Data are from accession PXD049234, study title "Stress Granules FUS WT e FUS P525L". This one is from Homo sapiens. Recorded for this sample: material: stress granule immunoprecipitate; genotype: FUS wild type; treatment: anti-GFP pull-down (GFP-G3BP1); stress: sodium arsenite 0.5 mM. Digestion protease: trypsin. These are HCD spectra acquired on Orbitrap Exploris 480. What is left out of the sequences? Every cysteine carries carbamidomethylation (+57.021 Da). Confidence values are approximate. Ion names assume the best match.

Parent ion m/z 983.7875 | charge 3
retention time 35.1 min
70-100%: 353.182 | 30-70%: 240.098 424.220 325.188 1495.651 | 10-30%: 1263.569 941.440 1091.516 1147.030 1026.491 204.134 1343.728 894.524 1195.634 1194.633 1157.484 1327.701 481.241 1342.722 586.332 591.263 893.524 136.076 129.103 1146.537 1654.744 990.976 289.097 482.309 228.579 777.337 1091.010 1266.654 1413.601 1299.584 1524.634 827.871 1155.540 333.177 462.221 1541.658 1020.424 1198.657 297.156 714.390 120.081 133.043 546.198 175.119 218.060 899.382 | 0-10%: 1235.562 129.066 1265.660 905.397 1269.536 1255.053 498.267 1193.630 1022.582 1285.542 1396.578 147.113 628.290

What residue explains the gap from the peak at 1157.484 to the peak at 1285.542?
Observed 128.058, residue mass 128.059, matched to glutamine (Q).

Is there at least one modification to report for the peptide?
Yes. Mods: cyclisation to pyroglutamate on the N-terminus.

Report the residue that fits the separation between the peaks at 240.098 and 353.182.
The gap amounts to 113.084; the matching residue is leucine or isoleucine (L/I) at residue mass 113.084.

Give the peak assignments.
147.11: y1 +K, 204.13: y2 +G, 333.18: y3 +E, 462.22: y4 +E, 591.26: y5 +E, 777.34: y6 +W, 905.40: y7 +Q, 1020.42: y8 +D, 1157.48: y9 +H, 1285.54: y10 +Q, 1413.60: y11 +Q, 1541.66: y12 +Q, 1654.74: y13 +L, 827.87: y13^2, 941.44: y15^2 +NL, 990.98: y16^2 +V, 1026.49: y17^2 +A, 1091.01: y18^2 +E, 1263.57: y21^2 +GCQ, 240.10: b2 +(-17.03)-QQ, 353.18: b3 +L, 424.22: b4 +A, 481.24: b5 +G, 129.10: y1-18, 1396.58: y11-17, 1524.63: y12-17, 1146.54: y19-17^2, 1255.05: y21-17^2, 1235.56: b21-18^2, 325.19: a3, 129.07: internal-AG, 218.06: internal-GC, 289.10: internal-CQ, 498.27: internal-LQQQ, 133.04: Imm-C(cam), 1091.52: y18^2 M+1, 1147.03: y19-17^2 M+1

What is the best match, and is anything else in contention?
(-17.03)-QQLAGCQEAVNLLQQQHDQWEEEGK, 99%

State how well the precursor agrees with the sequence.
The calculated m/z comes out at 983.7859, for an error of +1.6 ppm.

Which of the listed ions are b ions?
b2, b3, b4 and b5.

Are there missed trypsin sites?
No.

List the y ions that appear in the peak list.
y1, y2, y3, y4, y5, y6, y7, y8, y9, y10, y11, y12, y13, y15, y16, y17, y18 and y21.